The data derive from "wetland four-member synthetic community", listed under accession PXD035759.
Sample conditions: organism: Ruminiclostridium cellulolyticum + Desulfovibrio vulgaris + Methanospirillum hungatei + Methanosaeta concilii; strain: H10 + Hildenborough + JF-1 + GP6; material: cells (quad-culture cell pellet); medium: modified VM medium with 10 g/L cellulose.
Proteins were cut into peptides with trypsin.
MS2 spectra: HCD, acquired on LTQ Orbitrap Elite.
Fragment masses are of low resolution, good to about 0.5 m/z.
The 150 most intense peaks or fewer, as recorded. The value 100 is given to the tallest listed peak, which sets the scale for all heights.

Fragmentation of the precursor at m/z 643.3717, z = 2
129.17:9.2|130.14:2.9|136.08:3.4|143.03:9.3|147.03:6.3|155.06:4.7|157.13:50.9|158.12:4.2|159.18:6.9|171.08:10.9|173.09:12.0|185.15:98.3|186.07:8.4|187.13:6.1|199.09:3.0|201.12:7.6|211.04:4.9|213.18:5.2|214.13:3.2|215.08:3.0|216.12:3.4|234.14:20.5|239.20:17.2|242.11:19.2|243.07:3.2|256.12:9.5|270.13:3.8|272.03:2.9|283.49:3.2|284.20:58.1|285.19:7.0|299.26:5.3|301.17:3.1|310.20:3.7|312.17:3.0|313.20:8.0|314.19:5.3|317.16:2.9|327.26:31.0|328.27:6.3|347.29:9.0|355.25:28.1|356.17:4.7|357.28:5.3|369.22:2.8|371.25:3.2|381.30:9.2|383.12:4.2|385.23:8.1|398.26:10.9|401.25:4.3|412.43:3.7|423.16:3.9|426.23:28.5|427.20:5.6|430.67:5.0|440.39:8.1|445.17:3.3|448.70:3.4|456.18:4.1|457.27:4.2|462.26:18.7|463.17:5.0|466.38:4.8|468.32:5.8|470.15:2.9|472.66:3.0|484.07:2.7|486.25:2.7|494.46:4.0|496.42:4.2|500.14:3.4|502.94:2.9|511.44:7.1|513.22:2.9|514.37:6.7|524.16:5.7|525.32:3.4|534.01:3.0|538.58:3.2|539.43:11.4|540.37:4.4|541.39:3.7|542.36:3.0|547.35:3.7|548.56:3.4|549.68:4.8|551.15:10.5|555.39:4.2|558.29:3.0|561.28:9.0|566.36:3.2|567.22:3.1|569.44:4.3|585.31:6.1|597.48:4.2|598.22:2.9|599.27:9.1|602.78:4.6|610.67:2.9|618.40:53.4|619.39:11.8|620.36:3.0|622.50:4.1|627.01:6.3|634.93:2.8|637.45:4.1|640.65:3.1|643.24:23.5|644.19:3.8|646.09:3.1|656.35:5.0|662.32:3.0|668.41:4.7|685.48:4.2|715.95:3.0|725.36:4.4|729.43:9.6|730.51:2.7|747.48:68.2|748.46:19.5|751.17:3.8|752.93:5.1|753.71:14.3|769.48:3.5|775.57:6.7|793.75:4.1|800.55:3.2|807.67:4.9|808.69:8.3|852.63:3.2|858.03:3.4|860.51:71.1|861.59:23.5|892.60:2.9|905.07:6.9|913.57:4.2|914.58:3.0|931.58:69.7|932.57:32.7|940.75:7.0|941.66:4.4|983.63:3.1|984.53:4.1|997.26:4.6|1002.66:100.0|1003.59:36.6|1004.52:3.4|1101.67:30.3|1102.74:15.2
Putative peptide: ALVAALEGVDISK [confident, 99%]
Calculated monoisotopic mass: 1284.7289 Da | Matched intensity: 63% | Cleavages seen: 10 of 12 | Protein: Large ribosomal subunit protein P1 (rplL, F4C0T2) | Measured neutral mass: 1284.729 Da | Residues the ladder does not order: A1-L2, S12-K13
Interpreted peaks: {"129.17": "y1-H2O", "157.13": "a2", "185.15": "b2", "216.12": "y2-H2O", "234.14": "y2", "256.12": "a3", "284.20": "b3", "327.26": "a4", "347.29": "y3", "355.25": "b4", "356.17": "b4 iso1", "398.26": "a5", "426.23": "b5", "427.20": "b5 iso1", "462.26": "y4", "463.17": "y4 iso1", "539.43": "b6", "540.37": "b6 iso1", "561.28": "y5", "618.40": "y6", "619.39": "y6 iso1", "668.41": "b7", "725.36": "b8", "729.43": "y7-H2O", "730.51": "y7-H2O iso1", "747.48": "y7", "748.46": "y7 iso1", "860.51": "y8", "861.59": "y8 iso1", "931.58": "y9", "932.57": "y9 iso1", "984.53": "y10-H2O", "1002.66": "y10", "1003.59": "y10 iso1", "1101.67": "y11", "1102.74": "y11 iso1"}